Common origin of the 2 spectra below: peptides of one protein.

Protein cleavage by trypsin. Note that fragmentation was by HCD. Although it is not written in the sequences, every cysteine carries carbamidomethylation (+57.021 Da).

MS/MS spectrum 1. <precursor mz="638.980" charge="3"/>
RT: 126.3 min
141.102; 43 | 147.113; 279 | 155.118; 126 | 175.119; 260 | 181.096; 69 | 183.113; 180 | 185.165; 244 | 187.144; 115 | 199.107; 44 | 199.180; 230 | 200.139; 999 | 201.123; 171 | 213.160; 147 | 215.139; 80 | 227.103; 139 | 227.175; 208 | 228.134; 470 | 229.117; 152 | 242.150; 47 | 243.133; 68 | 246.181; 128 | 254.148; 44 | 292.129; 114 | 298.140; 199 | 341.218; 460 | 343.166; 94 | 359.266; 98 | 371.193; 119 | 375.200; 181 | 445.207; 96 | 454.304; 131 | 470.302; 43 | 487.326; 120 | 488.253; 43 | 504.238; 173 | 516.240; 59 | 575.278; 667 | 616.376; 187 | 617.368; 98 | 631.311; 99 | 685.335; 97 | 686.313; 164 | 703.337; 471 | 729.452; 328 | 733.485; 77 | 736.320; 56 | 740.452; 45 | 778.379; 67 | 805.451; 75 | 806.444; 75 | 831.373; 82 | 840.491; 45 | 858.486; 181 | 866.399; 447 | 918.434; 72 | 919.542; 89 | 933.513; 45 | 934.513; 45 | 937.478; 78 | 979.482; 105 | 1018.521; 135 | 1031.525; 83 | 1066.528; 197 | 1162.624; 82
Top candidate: IGYPEAFASLYQAEAER
Chance of being right: 99%
Runners-up: none in contention
Peaks accounted for:
  175.119 y(1)
  375.200 y(3)
  504.238 y(4)
  575.278 y(5)
  703.337 y(6)
  866.399 y(7)
  979.482 y(8)
  1066.528 y(9)
  631.311 b(6)
  778.379 b(7)
  685.335 y(6)-H2O
  686.313 y(6)-NH3
  343.166 y(6)-H2O²⁺
  918.434 b(9)-H2O
  1031.525 b(10)-H2O
  298.140 int. PEA
  445.207 int. PEAF

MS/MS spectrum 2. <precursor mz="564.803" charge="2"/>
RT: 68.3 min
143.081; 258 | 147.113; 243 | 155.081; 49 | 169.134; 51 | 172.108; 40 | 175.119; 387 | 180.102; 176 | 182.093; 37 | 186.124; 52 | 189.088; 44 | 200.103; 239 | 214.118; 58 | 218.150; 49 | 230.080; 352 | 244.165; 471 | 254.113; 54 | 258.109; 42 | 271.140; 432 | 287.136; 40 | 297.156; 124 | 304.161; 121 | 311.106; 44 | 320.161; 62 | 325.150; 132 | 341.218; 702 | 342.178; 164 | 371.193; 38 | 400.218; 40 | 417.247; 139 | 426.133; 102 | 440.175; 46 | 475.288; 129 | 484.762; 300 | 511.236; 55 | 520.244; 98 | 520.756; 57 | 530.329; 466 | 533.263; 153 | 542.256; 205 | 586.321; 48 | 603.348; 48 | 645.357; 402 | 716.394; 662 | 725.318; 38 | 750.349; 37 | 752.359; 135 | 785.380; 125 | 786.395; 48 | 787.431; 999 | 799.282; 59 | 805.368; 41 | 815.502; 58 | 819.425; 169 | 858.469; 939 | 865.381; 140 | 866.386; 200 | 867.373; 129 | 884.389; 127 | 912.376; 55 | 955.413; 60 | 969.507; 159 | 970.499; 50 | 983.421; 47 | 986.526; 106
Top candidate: AAQAAADLIER
Chance of being right: 99%
Runners-up: none in contention
Peaks accounted for:
  175.119 y(1)
  304.161 y(2)
  417.247 y(3)
  530.329 y(4)
  645.357 y(5)
  716.394 y(6)
  787.431 y(7)
  858.469 y(8)
  986.526 y(9)
  143.081 b(2)
  271.140 b(3)
  342.178 b(4)
  287.136 y(2)-NH3
  400.218 y(3)-NH3
  969.507 y(9)-NH3
  484.762 y(9)-H2O²⁺
  254.113 b(3)-NH3
  325.150 b(4)-NH3
  172.108 int. AQ-CO
  200.103 int. AQ
  214.118 int. AAA
  258.109 int. AAD
  371.193 int. AADL

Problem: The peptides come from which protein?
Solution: Putative soluble lytic transglycosylase (mltE, Q6MNV6, Bdellovibrio bacteriovorus).

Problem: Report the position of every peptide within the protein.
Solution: AAQAAADLIER (434-444), IGYPEAFASLYQAEAER (558-574).

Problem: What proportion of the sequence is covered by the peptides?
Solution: Sequence coverage is 4% (28 of 742 residues).